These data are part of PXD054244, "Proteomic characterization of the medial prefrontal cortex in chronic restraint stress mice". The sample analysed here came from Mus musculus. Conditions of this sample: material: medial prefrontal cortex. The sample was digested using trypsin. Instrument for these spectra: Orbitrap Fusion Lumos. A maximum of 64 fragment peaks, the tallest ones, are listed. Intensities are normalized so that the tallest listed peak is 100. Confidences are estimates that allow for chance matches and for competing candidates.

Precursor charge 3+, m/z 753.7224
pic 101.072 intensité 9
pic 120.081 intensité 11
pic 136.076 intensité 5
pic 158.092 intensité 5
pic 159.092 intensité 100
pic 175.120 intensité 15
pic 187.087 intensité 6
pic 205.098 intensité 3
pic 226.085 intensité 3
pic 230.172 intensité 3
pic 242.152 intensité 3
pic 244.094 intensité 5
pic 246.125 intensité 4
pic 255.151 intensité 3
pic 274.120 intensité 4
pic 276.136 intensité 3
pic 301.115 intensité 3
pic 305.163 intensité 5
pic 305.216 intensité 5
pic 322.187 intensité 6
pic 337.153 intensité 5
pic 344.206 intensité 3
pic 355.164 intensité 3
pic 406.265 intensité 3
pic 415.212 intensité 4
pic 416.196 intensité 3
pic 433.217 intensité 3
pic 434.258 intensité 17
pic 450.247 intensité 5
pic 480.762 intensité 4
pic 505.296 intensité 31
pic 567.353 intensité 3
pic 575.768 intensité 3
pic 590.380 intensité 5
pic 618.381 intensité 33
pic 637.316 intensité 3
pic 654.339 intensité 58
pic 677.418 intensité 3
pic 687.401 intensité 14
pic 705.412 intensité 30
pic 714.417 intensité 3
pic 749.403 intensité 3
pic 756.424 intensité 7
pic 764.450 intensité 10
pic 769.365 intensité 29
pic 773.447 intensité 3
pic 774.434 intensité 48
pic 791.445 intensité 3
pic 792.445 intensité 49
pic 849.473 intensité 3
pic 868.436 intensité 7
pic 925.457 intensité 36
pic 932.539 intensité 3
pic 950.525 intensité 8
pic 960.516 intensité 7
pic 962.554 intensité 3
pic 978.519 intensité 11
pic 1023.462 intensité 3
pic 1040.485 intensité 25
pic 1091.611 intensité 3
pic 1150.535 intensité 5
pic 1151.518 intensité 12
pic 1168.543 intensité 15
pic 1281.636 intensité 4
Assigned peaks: immonium Q at 101.072, immonium F at 120.081, y1-NH3 at 158.092, immonium W at 159.092, y1 at 175.120, int. GF at 205.098, int. LQ at 242.152, int. QD at 244.094, int. SW-CO at 246.125, int. SW at 274.120, int. FQ at 276.136, int. QDG at 301.115, y2-NH3 at 305.163, whole tag at 305.216, y2 at 322.187, a1 at 406.265, y3-NH3 at 433.217, b1 at 434.258, y3 at 450.247, b2 at 505.296, y10-H2O++ at 575.768, a3 at 590.380, b3 at 618.381, y5-NH3 at 637.316, y5 at 654.339, a4 at 677.418, b4-H2O at 687.401, b4 at 705.412, a5 at 764.450, y6 at 769.365, b5-H2O at 774.434, b5 at 792.445, y7 at 868.436, y8 at 925.457, a6 at 950.525, b6-H2O at 960.516, b6 at 978.519, y9-NH3 at 1023.462, y9 at 1040.485, b7 at 1091.611, y10-H2O at 1150.535, y10-NH3 at 1151.518, y10 at 1168.543, y11 at 1281.636
Candidates, best first:
#1 [TMTpro]-EALSSWLQDGVDGFQFR: 99%
Elemental formula: C96[13C]7H152N24[15N]2O31
Explained intensity: 90%
Bonds covered: 15 of 16
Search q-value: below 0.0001
Protein: Amino acid transporter heavy chain SLC3A2 (Slc3a2, P10852)
Order not shown by the fragments: G13-F14